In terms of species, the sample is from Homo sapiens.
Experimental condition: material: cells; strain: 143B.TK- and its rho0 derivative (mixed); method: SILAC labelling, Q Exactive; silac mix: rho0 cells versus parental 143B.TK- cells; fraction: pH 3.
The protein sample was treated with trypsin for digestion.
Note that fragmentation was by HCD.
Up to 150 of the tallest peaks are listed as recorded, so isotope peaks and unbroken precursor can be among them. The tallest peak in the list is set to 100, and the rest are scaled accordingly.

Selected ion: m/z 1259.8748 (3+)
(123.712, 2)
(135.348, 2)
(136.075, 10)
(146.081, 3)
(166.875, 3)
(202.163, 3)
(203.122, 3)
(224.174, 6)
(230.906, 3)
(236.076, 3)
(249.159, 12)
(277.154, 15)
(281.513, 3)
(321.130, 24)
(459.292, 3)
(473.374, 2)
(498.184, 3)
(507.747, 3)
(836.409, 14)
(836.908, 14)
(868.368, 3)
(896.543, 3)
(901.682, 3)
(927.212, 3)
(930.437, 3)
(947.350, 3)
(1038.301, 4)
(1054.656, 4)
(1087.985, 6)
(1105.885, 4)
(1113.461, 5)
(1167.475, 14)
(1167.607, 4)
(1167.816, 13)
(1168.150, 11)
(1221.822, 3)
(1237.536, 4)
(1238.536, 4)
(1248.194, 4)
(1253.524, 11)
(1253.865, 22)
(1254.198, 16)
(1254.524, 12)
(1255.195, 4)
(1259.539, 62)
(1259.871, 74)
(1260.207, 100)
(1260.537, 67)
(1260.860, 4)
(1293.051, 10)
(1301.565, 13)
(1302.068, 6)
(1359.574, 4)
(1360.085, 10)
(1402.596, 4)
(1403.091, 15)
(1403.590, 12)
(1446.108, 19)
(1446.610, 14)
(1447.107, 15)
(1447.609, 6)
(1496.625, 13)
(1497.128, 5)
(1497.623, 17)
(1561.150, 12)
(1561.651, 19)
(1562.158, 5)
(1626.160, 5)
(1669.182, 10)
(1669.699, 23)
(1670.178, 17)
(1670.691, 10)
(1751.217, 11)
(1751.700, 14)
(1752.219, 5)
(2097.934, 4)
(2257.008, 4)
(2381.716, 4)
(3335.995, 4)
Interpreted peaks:
* 836.409 = y15++
* 1237.536 = y22++
* 1301.565 = y23++
* 1402.596 = y25++
* 1446.108 = y26++
* 1496.625 = y27++
* 1561.150 = y28++
* 1669.182 = y30++
* 1167.475 = y31+++
* 277.154 = b2
* 1751.217 = b31++
* 1293.051 = y23-NH3++
* 868.368 = b7-H2O
* 249.159 = a2
* 1253.524 = precursor-H2O+++
* 1259.539 = precursor+++
* 136.075 = imm. Y
* 836.908 = y15++ M+1
* 1167.816 = y31+++ M+1
* 1168.150 = y31+++ M+2
* 1253.865 = precursor-H2O+++ M+1
* 1254.198 = precursor-H2O+++ M+2
* 1254.524 = precursor-H2O+++ M+3
* 1259.871 = precursor+++ M+1
* 1260.207 = precursor+++ M+2
* 1260.537 = precursor+++ M+3
* 1302.068 = y23++ M+1
* 1403.091 = y25++ M+1
* 1403.590 = y25++ M+2
* 1446.610 = y26++ M+1
* 1447.107 = y26++ M+2
* 1447.609 = y26++ M+3
* 1497.128 = y27++ M+1
* 1497.623 = y27++ M+2
* 1561.651 = y28++ M+1
* 1562.158 = y28++ M+2
Sequence: IYYSEETSSDQGNEDEEEPKEVSSSTELHSNEK isolated at M+1
Reliability: 90%
Molecular formula: C155H234N40O70; Intensity explained: 75%; Protein's organism: Homo sapiens; Precursor neutral mass: 3776.603 Da (M+1 peak); Order taken from the database: I1-Y2, S4-E5, S9-D10, G12-E18, P19-N31, E32-K33